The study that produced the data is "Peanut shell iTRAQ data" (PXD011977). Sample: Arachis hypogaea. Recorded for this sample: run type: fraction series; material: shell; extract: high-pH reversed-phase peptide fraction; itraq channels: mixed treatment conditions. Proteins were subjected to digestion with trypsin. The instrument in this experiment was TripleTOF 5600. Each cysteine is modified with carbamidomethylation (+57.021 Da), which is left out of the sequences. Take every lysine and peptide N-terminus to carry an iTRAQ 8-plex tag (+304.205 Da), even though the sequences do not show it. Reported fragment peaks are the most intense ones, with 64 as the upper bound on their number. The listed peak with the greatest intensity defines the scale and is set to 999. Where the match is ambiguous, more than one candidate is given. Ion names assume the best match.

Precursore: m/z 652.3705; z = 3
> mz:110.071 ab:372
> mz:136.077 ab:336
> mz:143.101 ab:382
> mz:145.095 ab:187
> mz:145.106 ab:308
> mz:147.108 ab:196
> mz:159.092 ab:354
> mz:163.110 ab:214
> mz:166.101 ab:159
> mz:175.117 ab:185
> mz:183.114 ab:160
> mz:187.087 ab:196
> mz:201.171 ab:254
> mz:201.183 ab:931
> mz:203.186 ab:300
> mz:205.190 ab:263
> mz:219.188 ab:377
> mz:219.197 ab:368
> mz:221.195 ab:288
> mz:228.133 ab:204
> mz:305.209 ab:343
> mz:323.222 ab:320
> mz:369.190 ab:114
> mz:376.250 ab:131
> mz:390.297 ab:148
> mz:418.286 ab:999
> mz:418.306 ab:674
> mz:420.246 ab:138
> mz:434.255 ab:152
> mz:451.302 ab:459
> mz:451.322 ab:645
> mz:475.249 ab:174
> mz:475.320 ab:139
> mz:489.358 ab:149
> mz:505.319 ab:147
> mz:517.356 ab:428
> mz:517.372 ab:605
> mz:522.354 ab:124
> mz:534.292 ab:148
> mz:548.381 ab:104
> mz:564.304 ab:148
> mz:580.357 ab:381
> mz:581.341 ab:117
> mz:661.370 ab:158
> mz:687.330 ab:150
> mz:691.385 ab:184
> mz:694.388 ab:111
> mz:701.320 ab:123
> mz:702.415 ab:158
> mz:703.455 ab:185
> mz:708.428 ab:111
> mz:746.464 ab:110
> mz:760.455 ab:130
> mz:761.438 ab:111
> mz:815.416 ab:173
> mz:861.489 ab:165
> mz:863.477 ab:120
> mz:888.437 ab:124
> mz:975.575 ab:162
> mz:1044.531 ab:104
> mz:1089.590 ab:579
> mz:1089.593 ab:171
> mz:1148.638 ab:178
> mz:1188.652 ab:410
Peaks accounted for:
418.31 b1
451.32 y1
517.37 b2
580.36 y2
159.09 immonium W
703.46 b3
1148.64 b8
708.43 y3
Peptide call: LVWGTTGEVQEK [almost certain, 99%]
Mods: only the fixed ones
Mass error: -4.5 ppm
Matched intensity: 19%
Bond coverage: 7 of 11
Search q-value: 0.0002
Precursor neutral mass: 1954.090 Da
Residues the ladder does not order: G4-E8